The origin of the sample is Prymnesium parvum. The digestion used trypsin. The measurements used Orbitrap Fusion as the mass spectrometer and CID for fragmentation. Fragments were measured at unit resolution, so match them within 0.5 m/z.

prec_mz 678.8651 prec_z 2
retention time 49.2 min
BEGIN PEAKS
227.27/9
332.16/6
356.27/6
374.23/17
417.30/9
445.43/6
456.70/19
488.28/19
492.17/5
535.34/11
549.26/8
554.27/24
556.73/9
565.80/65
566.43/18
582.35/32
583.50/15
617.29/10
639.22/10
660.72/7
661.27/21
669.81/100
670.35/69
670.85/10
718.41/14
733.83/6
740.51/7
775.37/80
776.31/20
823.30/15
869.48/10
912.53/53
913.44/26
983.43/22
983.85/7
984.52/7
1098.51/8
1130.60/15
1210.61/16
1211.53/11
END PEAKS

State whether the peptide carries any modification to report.
No modifications to list.

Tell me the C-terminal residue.
Residue: lysine (K).

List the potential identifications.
{"LIFAHGTENNLK": 0.99}

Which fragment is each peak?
{"227.27": "b2+", "374.23": "y3+ or b3+", "417.30": "a4+", "445.43": "b4+", "456.70": "y8++", "488.28": "y4+", "549.26": "b10++", "554.27": "a5+", "556.73": "y10-H2O++", "565.80": "y10++", "582.35": "b5+", "583.50": "b5+ 13C", "617.29": "y5+", "639.22": "b6+", "669.81": "prec-H2O++", "718.41": "y6+", "740.51": "b7+", "775.37": "y7+", "776.31": "y7+ 13C", "869.48": "b8+", "912.53": "y8+", "913.44": "y8+ 13C", "983.43": "y9+", "1130.60": "y10+", "1210.61": "b11+", "1211.53": "b11+ 13C"}